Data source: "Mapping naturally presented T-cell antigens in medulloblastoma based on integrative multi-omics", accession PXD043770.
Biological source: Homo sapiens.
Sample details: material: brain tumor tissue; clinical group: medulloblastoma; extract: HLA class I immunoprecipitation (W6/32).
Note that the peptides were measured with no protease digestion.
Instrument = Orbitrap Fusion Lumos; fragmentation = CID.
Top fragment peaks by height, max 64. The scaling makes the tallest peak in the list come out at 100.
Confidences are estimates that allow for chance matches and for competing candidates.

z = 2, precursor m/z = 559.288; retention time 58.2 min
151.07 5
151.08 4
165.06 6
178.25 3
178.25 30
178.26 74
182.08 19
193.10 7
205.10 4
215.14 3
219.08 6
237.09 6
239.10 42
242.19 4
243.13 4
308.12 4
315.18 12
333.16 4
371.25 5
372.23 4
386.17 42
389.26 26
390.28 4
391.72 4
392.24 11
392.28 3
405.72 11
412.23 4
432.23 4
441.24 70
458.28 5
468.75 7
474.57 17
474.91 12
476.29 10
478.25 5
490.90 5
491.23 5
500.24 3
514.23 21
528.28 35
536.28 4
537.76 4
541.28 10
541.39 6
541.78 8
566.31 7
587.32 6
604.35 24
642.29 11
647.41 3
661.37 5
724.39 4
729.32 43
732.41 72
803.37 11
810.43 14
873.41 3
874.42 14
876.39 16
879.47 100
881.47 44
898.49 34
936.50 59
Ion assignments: {"182.08": "y1 +Y", "239.10": "y2 +G", "386.17": "y3 +F", "514.23": "y5 +GA", "642.29": "y6 +Q", "729.32": "y7 +S", "876.39": "y8 +F", "242.19": "b2 +KL", "389.26": "b3 +F", "476.29": "b4 +S", "604.35": "b5 +Q", "661.37": "b6 +G", "732.41": "b7 +A", "879.47": "b8 +F", "936.50": "b9 +G", "468.75": "b9++", "371.25": "b3-H2O", "372.23": "b3-NH3", "458.28": "b4-H2O", "587.32": "b5-NH3", "205.10": "internal FG", "333.16": "internal GAFG"}
Leading candidate: KLFSQGAFGY (99%)
Chemical formula: C54H76N12O14
Explained intensity: 50%
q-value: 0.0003
Protein match: STARD3 N-terminal-like protein (STARD3NL, O95772)
Position in protein: 145-154
Organism: Homo sapiens
Observed mass: 1116.561 Da